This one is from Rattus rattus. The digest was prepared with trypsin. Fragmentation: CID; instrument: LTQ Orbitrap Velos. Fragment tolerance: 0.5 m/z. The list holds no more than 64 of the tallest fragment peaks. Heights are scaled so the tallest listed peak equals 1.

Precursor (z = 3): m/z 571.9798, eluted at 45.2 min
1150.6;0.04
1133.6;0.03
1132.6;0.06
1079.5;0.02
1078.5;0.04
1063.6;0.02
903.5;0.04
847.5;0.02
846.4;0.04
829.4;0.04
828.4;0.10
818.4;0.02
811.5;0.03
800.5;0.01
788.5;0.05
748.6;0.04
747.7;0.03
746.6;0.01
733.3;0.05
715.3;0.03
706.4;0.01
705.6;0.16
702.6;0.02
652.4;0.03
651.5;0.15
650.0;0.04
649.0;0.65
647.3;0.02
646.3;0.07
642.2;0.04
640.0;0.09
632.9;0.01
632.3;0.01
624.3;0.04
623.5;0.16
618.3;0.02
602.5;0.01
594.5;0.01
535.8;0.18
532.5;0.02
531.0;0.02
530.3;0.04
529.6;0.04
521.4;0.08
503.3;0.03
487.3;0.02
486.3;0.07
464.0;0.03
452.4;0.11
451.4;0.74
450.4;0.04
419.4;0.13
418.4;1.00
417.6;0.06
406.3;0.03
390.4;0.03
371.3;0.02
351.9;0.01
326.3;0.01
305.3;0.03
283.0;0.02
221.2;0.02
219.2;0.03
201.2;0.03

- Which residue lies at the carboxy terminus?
  K, lysine.

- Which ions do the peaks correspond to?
    451.4 y1 +K(+304.21)
  283.0 y2(2+) +L
  651.5 y3 +S
  811.5 y4 +C(+57.02)
  406.3 y4(2+)
  464.0 y5(2+) +D
  649.0 y9(2+)
  418.4 b1 +(+304.21)-I
  788.5 b5
  903.5 b6 +D
  1063.6 b7 +C(+57.02)
  532.5 b7(2+)
  1150.6 b8 +S
  640.0 y9-H2O(2+)
  1132.6 b8-H2O
  623.5 b9-H2O(2+)
  390.4 a1
  419.4 b1 M+1
  652.4 y3 M+1
  1133.6 b8-H2O M+1

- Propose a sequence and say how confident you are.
  (+304.21)-IPSGEDC(+57.02)SLK(+304.21)
P(correct): 99%

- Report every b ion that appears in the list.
  b1, b5, b6, b7 and b8.

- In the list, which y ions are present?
  y1, y2, y3, y4, y5 and y9.